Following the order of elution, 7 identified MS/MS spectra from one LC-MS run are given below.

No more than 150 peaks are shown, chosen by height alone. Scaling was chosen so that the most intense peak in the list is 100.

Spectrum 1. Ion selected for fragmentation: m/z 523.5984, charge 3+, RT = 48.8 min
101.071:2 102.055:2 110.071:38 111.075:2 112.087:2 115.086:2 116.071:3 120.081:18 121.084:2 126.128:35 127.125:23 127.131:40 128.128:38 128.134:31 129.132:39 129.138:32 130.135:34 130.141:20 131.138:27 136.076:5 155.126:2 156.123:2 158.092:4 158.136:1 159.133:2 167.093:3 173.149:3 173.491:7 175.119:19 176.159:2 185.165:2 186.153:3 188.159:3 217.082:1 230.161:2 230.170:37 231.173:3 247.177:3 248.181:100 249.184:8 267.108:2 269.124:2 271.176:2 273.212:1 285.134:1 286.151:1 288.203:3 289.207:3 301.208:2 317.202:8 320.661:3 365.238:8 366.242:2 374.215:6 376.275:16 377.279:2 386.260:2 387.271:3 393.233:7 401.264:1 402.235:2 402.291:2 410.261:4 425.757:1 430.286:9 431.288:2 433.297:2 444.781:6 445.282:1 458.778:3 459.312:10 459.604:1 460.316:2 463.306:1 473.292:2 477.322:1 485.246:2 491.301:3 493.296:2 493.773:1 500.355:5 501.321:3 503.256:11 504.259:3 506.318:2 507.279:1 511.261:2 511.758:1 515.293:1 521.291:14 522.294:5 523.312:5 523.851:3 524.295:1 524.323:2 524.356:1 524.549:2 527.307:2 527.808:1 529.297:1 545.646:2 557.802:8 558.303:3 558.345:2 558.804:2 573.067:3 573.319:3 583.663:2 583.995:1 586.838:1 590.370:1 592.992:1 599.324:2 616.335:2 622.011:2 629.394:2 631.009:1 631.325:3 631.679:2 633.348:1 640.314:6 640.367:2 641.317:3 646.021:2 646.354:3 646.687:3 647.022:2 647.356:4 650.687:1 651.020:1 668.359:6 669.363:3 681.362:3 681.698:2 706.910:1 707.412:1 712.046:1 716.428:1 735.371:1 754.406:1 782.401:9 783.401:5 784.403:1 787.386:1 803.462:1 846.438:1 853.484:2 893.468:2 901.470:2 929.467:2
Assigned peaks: 175.119 y1 | 374.215 y3 | 503.256 y4 | 640.314 y5 | 320.661 y5^2+ | 787.386 y6 | 393.233 b1 | 521.291 b2 | 668.359 b3 | 782.401 b4 | 929.467 b5 | 158.092 y1-NH3 | 286.151 y2-NH3 | 485.246 y4-H2O | 365.238 a1 | 493.296 a2 | 640.367 a3 | 754.406 a4 | 901.470 a5 | 101.071 Imm-Q | 102.055 Imm-E | 110.071 Imm-H | 112.087 Imm-R-NH3 | 120.081 Imm-F | 136.076 Imm-Y | 230.170 intact tag | 126.128 tag reporter | 127.125 tag reporter | 127.131 tag reporter | 128.128 tag reporter | 128.134 tag reporter | 129.132 tag reporter | 129.138 tag reporter | 130.135 tag reporter | 130.141 tag reporter | 131.138 tag reporter | 111.075 Imm-H M+1 | 121.084 Imm-F M+1 | 231.173 intact tag M+1 | 366.242 a1 M+1 | 504.259 y4 M+1 | 522.294 b2 M+1 | 641.317 y5 M+1 | 669.363 b3 M+1 | 783.401 b4 M+1 | 784.403 b4 M+2
Likeliest peptide: (+229.16)-YQFNFHEAQR, probability 99%
Intensity explained: 60%
Order not shown by the fragments: A8-Q9

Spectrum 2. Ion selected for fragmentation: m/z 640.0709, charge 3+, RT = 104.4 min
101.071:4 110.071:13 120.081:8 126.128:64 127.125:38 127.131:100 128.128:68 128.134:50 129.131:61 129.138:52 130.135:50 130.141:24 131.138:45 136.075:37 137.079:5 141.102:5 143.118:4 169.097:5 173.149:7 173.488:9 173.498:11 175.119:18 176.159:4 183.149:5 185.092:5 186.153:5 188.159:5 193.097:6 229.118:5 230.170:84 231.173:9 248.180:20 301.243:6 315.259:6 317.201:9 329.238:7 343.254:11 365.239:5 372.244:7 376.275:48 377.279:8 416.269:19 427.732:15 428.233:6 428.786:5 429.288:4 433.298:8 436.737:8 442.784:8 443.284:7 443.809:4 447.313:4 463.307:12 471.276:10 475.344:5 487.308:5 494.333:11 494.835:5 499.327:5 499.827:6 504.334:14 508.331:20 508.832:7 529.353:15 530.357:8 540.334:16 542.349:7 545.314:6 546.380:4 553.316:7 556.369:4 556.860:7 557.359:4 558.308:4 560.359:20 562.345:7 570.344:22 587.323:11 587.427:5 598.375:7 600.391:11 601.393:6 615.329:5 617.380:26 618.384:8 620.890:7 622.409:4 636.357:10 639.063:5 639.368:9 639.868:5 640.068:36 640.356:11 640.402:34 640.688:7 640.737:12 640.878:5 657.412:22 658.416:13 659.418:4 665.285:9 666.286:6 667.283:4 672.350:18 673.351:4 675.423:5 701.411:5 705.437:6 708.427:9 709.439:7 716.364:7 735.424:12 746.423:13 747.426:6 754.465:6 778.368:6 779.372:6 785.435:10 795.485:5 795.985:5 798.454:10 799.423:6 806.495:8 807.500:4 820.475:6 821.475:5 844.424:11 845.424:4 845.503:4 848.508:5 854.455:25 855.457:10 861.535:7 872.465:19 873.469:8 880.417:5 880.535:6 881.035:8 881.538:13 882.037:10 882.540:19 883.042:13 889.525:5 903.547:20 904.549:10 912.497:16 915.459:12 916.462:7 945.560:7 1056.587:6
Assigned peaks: 376.275 y1 | 475.344 y2 | 622.409 y3 | 806.495 y5 | 903.547 y6 | 795.485 y10^2+ | 329.238 b1 | 416.269 b2 | 529.353 b3 | 443.809 b4^2+ | 508.331 b5^2+ | 556.860 b6^2+ | 499.327 b5-H2O^2+ | 301.243 a1 | 640.068 precursor^3+ | 120.081 Imm-F | 230.170 intact tag | 126.128 tag reporter | 127.125 tag reporter | 127.131 tag reporter | 128.128 tag reporter | 128.134 tag reporter | 129.131 tag reporter | 129.138 tag reporter | 130.135 tag reporter | 130.141 tag reporter | 131.138 tag reporter | 231.173 intact tag M+1 | 377.279 y1 M+1 | 499.827 b5-H2O^2+ M+1 | 508.832 b5^2+ M+1 | 530.357 b3 M+1 | 557.359 b6^2+ M+1 | 640.402 precursor^3+ M+1 | 640.737 precursor^3+ M+2 | 795.985 y10^2+ M+1 | 807.500 y5 M+1 | 904.549 y6 M+1
Likeliest peptide: (+229.16)-VSLK(+229.16)EPPSFVK(+229.16), probability 99%
Intensity explained: 49%
Order not shown by the fragments: P7-S8
Probable second peptide in the scan: (+229.16)-SPGVIDNPLVM(+15.99)HQLR [z=3] - 175.119 y1 | 471.276 b3 | 553.316 y4 | 570.344 b4 | 798.454 b6 | 799.423 y6 | 912.497 b7

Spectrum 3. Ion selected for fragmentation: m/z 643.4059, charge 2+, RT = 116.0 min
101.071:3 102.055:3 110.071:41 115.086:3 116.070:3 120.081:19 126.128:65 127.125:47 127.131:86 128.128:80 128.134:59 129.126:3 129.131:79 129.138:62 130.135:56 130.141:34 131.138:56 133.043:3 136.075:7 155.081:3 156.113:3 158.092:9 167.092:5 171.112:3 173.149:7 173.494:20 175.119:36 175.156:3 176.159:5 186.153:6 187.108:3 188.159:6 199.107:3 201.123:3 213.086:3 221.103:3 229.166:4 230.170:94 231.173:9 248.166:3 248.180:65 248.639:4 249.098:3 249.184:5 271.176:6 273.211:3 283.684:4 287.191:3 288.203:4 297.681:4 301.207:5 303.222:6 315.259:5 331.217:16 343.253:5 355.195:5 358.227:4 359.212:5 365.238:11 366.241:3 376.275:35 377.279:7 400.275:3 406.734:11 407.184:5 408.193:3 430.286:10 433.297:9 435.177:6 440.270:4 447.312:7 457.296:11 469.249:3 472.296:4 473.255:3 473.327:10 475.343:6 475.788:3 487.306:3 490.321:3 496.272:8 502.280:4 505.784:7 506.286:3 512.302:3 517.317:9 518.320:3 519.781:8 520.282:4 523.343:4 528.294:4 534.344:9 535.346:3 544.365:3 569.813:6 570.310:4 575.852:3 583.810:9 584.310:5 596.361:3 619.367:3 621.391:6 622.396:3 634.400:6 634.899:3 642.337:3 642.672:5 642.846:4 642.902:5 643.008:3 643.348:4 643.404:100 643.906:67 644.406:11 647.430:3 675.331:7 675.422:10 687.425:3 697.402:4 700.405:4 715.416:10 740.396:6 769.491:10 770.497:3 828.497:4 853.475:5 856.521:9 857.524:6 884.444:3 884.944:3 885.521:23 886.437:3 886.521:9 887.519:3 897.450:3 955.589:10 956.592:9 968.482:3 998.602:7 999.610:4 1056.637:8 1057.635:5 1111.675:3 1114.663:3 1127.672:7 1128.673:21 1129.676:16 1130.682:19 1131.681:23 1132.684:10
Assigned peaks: 175.119 y1 | 288.203 y2 | 769.491 y7 | 856.521 y8 | 955.589 y9 | 331.217 b1 | 430.286 b2 | 517.317 b3 | 715.416 b5 | 828.497 b6 | 885.521 b7 | 998.602 b8 | 158.092 y1-NH3 | 271.176 y2-NH3 | 596.361 b4-H2O | 697.402 b5-H2O | 303.222 a1 | 687.425 a5 | 857.524 a7 | 634.400 precursor-H2O^2+ | 643.404 precursor^2+ | 230.170 intact tag | 126.128 tag reporter | 127.125 tag reporter | 127.131 tag reporter | 128.128 tag reporter | 128.134 tag reporter | 129.126 tag reporter | 129.131 tag reporter | 129.138 tag reporter | 130.135 tag reporter | 130.141 tag reporter | 131.138 tag reporter | 231.173 intact tag M+1 | 518.320 b3 M+1 | 634.899 precursor-H2O^2+ M+1 | 643.906 precursor^2+ M+1 | 644.406 precursor^2+ M+2 | 770.497 y7 M+1 | 886.521 b7 M+1 | 887.519 b7 M+2 | 956.592 y9 M+1 | 999.610 b8 M+1
Likeliest peptide: (+229.16)-TVSPTLGLLR, probability 99%
Intensity explained: 61%
Order not shown by the fragments: P4-T5

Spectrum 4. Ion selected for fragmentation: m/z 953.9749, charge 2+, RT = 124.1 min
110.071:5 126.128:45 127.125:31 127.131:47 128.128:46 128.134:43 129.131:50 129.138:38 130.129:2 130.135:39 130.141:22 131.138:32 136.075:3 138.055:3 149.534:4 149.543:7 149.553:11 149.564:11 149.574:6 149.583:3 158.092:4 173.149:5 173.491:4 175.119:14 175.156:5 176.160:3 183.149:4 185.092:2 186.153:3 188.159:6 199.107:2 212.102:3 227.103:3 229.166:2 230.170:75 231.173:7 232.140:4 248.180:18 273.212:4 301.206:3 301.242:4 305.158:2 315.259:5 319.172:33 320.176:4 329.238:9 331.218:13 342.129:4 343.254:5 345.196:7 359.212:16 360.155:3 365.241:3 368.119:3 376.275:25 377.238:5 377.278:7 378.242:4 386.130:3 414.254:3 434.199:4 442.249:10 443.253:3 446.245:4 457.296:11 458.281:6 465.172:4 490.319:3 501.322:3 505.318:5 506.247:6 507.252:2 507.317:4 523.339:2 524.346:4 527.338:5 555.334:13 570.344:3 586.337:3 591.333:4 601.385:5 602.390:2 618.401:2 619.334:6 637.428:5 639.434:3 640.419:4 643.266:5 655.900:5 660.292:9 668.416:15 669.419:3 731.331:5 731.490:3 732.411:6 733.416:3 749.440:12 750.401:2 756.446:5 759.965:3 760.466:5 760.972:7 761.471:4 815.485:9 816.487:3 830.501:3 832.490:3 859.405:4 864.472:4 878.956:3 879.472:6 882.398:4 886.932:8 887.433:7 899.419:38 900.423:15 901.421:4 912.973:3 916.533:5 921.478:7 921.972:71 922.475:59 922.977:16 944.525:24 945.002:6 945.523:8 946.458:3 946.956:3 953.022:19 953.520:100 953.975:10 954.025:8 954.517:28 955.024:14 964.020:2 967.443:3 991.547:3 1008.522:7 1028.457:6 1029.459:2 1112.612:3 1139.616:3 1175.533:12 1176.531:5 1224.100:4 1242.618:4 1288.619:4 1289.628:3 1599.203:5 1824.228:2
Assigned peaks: 175.119 y1 | 232.140 y2 | 319.172 y3 | 434.199 y4 | 660.292 y6 | 731.331 y7 | 899.419 y9 | 1028.457 y10 | 1175.533 y11 | 1288.619 y12 | 359.212 b1 | 506.247 b2 | 619.334 b3 | 732.411 b4 | 1008.522 b6 | 158.092 y1-NH3 | 643.266 y6-NH3 | 882.398 y9-NH3 | 442.249 b2-CH4SO | 555.334 b3-CH4SO | 668.416 b4-CH4SO | 815.485 b5-CH4SO | 944.525 b6-CH4SO | 1112.612 b8-CH4SO | 331.218 a1 | 591.333 a3 | 921.972 precursor-CH4SO^2+ | 953.975 precursor^2+ | 342.129 int. PED | 230.170 intact tag | 126.128 tag reporter | 127.125 tag reporter | 127.131 tag reporter | 128.128 tag reporter | 128.134 tag reporter | 129.131 tag reporter | 129.138 tag reporter | 130.129 tag reporter | 130.135 tag reporter | 130.141 tag reporter | 131.138 tag reporter | 231.173 intact tag M+1 | 320.176 y3 M+1 | 443.253 b2-CH4SO M+1 | 507.252 b2 M+1 | 669.419 b4-CH4SO M+1 | 733.416 b4 M+1 | 816.487 b5-CH4SO M+1 | 900.423 y9 M+1 | 901.421 y9 M+2 | 922.475 precursor-CH4SO^2+ M+1 | 922.977 precursor-CH4SO^2+ M+2 | 945.523 b6-CH4SO M+1 | 1029.459 y10 M+1 | 1176.531 y11 M+1 | 1289.628 y12 M+1
Likeliest peptide: (+229.16)-EM(+15.99)LLFEPAAPEDSGR, probability 99%
Intensity explained: 62%
Order not shown by the fragments: P7-A8, P10-E11

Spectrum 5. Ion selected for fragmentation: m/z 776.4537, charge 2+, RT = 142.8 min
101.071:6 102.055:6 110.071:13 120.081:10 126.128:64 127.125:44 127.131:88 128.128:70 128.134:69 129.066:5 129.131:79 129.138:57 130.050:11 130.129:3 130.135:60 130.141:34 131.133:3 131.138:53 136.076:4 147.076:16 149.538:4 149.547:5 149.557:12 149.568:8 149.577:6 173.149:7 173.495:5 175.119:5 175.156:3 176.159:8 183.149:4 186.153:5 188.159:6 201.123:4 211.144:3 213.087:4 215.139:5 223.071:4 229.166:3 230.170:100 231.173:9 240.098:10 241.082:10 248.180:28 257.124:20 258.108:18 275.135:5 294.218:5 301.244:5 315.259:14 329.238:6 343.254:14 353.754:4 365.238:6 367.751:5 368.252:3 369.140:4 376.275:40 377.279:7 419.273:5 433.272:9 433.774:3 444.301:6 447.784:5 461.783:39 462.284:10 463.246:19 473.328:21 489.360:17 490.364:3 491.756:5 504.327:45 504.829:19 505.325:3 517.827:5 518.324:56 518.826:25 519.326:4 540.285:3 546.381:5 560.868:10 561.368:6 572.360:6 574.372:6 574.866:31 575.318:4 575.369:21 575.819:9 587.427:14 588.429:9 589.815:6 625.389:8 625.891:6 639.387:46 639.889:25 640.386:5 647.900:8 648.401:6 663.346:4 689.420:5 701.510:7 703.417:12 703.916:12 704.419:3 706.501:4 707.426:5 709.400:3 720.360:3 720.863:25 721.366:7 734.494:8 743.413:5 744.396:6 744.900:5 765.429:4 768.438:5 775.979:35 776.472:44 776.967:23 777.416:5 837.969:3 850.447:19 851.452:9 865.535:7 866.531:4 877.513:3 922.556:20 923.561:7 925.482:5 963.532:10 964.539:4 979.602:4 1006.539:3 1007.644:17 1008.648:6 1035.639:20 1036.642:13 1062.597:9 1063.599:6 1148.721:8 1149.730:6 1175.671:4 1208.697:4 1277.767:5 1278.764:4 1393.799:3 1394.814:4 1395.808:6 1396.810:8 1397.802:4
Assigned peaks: 147.076 y1 | 275.135 y2 | 587.427 b1 | 734.494 b2 | 865.535 b3 | 922.556 b4 | 461.783 b4^2+ | 1035.639 b5 | 518.324 b5^2+ | 1148.721 b6 | 574.866 b6^2+ | 1277.767 b7 | 639.387 b7^2+ | 703.417 b8^2+ | 129.066 y1-H2O | 257.124 y2-H2O | 258.108 y2-NH3 | 706.501 a2 | 1007.644 a5 | 101.071 Imm-Q | 102.055 Imm-E | 120.081 Imm-F | 230.170 intact tag | 126.128 tag reporter | 127.125 tag reporter | 127.131 tag reporter | 128.128 tag reporter | 128.134 tag reporter | 129.131 tag reporter | 129.138 tag reporter | 130.129 tag reporter | 130.135 tag reporter | 130.141 tag reporter | 131.133 tag reporter | 131.138 tag reporter | 231.173 intact tag M+1 | 462.284 b4^2+ M+1 | 518.826 b5^2+ M+1 | 519.326 b5^2+ M+2 | 575.369 b6^2+ M+1 | 588.429 b1 M+1 | 639.889 b7^2+ M+1 | 640.386 b7^2+ M+2 | 703.916 b8^2+ M+1 | 704.419 b8^2+ M+2 | 866.531 b3 M+1 | 923.561 b4 M+1 | 1008.648 a5 M+1 | 1036.642 b5 M+1 | 1149.730 b6 M+1 | 1278.764 b7 M+1
Likeliest peptide: (+229.16)-K(+229.16)FMGLLEQQ, probability 99%
Intensity explained: 60%
Order not shown by the fragments: none

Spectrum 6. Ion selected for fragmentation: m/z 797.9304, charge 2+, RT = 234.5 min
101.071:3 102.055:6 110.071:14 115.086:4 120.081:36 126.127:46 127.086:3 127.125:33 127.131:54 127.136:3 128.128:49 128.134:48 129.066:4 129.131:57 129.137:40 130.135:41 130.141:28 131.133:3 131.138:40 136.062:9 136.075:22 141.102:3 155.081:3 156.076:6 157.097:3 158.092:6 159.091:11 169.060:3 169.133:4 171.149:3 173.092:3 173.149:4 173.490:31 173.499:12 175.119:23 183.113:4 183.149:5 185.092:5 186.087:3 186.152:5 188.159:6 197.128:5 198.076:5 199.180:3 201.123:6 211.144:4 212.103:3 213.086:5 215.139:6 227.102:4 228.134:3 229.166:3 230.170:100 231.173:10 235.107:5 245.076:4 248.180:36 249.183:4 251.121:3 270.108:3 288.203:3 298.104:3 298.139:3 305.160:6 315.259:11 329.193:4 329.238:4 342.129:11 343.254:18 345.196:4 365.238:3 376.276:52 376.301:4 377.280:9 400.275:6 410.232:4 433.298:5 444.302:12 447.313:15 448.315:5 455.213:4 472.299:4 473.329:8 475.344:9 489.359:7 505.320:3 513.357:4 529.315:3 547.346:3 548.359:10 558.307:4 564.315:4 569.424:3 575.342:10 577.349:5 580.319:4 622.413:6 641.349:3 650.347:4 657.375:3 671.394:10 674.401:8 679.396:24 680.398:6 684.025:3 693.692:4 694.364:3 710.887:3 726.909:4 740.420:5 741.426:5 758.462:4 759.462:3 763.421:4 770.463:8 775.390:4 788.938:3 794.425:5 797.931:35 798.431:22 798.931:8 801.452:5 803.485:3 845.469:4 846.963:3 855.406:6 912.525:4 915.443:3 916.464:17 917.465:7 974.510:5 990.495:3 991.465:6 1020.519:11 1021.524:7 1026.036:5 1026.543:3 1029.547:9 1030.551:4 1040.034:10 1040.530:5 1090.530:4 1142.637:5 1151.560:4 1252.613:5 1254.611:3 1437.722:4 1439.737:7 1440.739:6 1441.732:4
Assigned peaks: 175.119 y1 | 679.396 y5 | 794.425 y6 | 1020.519 y8 | 1151.560 y9 | 1252.613 y10 | 343.254 b1 | 444.302 b2 | 575.342 b3 | 916.464 b6 | 1029.547 b7 | 1142.637 b8 | 158.092 y1-NH3 | 305.160 y2-NH3 | 315.259 a1 | 547.346 a3 | 797.931 precursor^2+ | 342.129 int. PED | 455.213 int. PEDL | 102.055 Imm-E | 120.081 Imm-F | 230.170 intact tag | 126.127 tag reporter | 127.125 tag reporter | 127.131 tag reporter | 127.136 tag reporter | 128.128 tag reporter | 128.134 tag reporter | 129.131 tag reporter | 129.137 tag reporter | 130.135 tag reporter | 130.141 tag reporter | 131.133 tag reporter | 131.138 tag reporter | 231.173 intact tag M+1 | 680.398 y5 M+1 | 798.431 precursor^2+ M+1 | 798.931 precursor^2+ M+2 | 917.465 b6 M+1 | 1021.524 y8 M+1 | 1030.551 b7 M+1
Likeliest peptide: (+229.16)-LTMPEDLLMFR, probability 99%
Intensity explained: 57%
Order not shown by the fragments: P4-E5, M9-F10

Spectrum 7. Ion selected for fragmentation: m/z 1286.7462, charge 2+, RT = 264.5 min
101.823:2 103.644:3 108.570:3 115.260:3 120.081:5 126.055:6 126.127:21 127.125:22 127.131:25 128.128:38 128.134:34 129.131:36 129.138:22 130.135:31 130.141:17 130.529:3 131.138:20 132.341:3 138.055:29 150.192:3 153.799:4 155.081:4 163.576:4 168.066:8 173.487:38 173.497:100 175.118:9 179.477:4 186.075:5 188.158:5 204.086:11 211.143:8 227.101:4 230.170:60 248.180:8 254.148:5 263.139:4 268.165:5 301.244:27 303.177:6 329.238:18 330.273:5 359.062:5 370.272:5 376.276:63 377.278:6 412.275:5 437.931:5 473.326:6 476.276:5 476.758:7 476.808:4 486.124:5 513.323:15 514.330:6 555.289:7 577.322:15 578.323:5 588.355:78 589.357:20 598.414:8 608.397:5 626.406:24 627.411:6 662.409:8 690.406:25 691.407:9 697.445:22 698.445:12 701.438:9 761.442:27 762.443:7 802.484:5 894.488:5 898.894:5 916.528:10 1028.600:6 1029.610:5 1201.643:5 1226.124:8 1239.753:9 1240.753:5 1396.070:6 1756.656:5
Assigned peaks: 376.276 y1 | 588.355 y3 | 701.438 y4 | 802.484 y5 | 916.528 y6 | 1239.753 y9 | 329.238 b1 | 476.276 b2 | 577.322 b3 | 690.406 b4 | 761.442 b5 | 1028.600 b8 | 412.275 b2-CH4SO | 513.323 b3-CH4SO | 626.406 b4-CH4SO | 697.445 b5-CH4SO | 301.244 a1 | 662.409 a4 | 268.165 int. PGL | 120.081 Imm-F | 230.170 intact tag | 126.127 tag reporter | 127.125 tag reporter | 127.131 tag reporter | 128.128 tag reporter | 128.134 tag reporter | 129.131 tag reporter | 129.138 tag reporter | 130.135 tag reporter | 130.141 tag reporter | 131.138 tag reporter | 377.278 y1 M+1 | 514.330 b3-CH4SO M+1 | 578.323 b3 M+1 | 589.357 y3 M+1 | 627.411 b4-CH4SO M+1 | 691.407 b4 M+1 | 698.445 b5-CH4SO M+1 | 762.443 b5 M+1 | 1029.610 b8 M+1 | 1240.753 y9 M+1
Likeliest peptide: (+229.16)-VM(+15.99)TIAPGLFGTPLLNTLPDK(+229.16), probability 99%
Intensity explained: 67%
Order not shown by the fragments: P6-L8, F9-T11, P12-L14, P18-D19

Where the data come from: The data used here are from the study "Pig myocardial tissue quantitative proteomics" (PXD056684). Sample species: Sus scrofa domesticus. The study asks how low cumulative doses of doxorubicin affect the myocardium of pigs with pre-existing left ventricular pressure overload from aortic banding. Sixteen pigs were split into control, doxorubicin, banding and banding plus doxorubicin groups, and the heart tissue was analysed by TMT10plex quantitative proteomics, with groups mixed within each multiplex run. Conditions of this sample: strain: Large White; material: myocardial tissue. Digest: trypsin. Spectra were recorded on Orbitrap Fusion using HCD fragmentation.